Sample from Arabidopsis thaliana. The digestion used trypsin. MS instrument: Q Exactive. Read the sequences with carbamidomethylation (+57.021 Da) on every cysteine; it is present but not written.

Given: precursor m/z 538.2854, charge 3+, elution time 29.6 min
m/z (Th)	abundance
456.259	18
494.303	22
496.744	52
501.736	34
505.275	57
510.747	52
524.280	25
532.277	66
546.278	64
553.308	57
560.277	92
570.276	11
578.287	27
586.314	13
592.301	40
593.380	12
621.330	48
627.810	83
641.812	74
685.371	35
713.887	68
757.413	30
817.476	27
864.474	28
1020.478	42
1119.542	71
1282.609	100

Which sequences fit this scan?
(+42.01)-GSGKERDTFVYLAK, 0.99

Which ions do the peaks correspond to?
y4 = 494.303, y10^2 = 621.330, y11^2 = 685.371, y12^2 = 713.887, y13^2 = 757.413, y13^3 = 505.275, b9 = 1020.478, b9^2 = 510.747, b10 = 1119.542, b10^2 = 560.277, b11 = 1282.609, b11^2 = 641.812, b9-18^2 = 501.736, parent-18^3 = 532.277